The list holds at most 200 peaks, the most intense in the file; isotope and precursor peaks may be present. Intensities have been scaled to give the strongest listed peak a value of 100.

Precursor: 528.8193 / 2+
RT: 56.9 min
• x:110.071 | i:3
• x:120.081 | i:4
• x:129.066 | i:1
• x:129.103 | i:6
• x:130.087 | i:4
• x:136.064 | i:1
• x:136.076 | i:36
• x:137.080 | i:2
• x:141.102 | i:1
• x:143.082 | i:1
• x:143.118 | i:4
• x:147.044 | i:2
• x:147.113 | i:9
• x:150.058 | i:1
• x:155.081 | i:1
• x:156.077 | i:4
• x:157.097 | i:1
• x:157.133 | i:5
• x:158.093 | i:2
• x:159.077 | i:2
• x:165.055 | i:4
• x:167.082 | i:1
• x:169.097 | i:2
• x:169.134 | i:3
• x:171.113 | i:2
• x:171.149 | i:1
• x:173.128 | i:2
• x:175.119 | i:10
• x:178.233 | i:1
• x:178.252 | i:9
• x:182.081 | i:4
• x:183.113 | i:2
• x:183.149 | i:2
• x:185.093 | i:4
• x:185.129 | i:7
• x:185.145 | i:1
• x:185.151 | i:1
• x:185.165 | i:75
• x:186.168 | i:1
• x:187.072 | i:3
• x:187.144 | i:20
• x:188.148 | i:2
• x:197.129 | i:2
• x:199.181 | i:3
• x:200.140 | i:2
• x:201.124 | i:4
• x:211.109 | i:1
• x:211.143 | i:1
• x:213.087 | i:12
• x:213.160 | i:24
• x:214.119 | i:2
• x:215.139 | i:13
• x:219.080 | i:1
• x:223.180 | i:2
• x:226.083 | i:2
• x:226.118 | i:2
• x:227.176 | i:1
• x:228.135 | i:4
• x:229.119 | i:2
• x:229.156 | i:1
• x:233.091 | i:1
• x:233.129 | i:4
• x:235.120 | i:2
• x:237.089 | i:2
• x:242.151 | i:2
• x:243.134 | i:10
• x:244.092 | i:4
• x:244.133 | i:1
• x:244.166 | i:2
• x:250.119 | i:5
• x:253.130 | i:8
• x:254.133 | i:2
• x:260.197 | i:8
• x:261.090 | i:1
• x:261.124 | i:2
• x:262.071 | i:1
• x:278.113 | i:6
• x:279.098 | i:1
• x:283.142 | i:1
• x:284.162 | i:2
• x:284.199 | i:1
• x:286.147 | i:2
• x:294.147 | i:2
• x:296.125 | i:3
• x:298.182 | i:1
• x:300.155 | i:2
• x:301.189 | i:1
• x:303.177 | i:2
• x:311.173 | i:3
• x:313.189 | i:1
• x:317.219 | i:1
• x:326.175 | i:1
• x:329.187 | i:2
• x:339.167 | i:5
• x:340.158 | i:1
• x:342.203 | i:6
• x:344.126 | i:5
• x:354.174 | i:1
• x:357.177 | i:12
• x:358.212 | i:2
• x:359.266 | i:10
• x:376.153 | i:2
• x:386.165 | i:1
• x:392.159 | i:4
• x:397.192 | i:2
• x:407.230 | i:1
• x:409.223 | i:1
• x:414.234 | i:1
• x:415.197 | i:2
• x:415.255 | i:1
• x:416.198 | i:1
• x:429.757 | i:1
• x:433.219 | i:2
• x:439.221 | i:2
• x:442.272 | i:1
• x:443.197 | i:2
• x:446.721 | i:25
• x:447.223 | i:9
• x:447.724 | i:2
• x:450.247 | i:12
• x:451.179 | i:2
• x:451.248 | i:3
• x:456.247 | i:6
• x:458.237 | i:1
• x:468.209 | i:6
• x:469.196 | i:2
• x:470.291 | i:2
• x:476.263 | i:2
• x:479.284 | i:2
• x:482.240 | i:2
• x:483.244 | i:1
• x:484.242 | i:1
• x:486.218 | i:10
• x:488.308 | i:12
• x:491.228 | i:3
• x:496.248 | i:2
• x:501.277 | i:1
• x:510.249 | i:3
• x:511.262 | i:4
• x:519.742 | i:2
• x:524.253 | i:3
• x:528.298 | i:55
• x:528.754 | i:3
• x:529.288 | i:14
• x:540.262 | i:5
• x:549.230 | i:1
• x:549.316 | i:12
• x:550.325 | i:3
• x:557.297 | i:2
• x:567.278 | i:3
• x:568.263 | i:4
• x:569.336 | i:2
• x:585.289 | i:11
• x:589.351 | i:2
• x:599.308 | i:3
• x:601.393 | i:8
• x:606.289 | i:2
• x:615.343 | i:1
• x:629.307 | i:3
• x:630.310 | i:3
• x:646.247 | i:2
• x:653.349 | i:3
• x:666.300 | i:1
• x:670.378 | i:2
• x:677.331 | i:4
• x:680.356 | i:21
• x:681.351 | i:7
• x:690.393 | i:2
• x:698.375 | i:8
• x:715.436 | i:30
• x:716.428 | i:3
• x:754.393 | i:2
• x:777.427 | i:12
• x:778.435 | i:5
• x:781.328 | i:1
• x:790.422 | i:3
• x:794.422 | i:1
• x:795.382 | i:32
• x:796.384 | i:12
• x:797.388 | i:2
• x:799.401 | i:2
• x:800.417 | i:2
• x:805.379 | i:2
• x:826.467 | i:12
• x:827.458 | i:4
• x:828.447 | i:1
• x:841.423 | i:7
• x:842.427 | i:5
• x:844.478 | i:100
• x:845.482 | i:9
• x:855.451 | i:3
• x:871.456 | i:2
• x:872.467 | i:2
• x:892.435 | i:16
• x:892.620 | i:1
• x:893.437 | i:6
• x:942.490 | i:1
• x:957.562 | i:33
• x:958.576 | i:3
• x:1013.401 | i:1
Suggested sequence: VLENIEVLK
Conf.: confident
PTMs: none | Mass error: +1.3 ppm | Cleavages seen: 8 of 8 | Residues whose order the peaks leave open: none
Fragment ions:
m/z 129.10: y1-H2O
m/z 130.09: y1-NH3
m/z 147.11: y1
m/z 185.17: a2
m/z 186.17: a2 13C
m/z 200.14: internal NI-CO
m/z 201.12: internal EV-CO
m/z 211.11: internal EV-H2O
m/z 213.16: b2
m/z 215.14: internal LE-CO
m/z 226.08: internal EN-H2O
m/z 228.14: internal NI
m/z 229.12: internal EV
m/z 243.13: internal LE
m/z 244.09: internal EN
m/z 260.20: y2
m/z 339.17: internal LEN-H2O
m/z 342.20: b3
m/z 357.18: internal LEN
m/z 359.27: y3
m/z 414.23: y7-NH3^2
m/z 439.22: b4-NH3
m/z 456.25: b4
m/z 479.28: y8^2
m/z 486.22: internal ENIE
m/z 488.31: y4
m/z 601.39: y5
m/z 670.38: a6
m/z 680.36: b6-H2O
m/z 681.35: b6-NH3
m/z 698.38: b6
m/z 715.44: y6
m/z 826.47: y7-H2O
m/z 827.46: y7-NH3
m/z 844.48: y7
m/z 845.48: y7 13C
m/z 957.56: y8
Likely co-fragmented peptide: YPDMVFQR, charge 2, m/z 528.25; its peaks: y1 175.12, b2 261.12, y2 303.18, b3 376.15, y3 450.25, y4 549.32, y6 795.38, y7 892.44

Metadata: Source organism: Moorella thermoacetica ATCC 39073. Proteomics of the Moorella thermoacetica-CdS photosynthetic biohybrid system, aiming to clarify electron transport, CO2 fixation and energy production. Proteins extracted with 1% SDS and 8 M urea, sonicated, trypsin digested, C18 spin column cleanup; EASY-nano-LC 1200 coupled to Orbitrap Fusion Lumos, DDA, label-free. Sample conditions: strain: ATCC 39073. The digesting enzyme was trypsin. These are HCD spectra acquired on Orbitrap Fusion Lumos.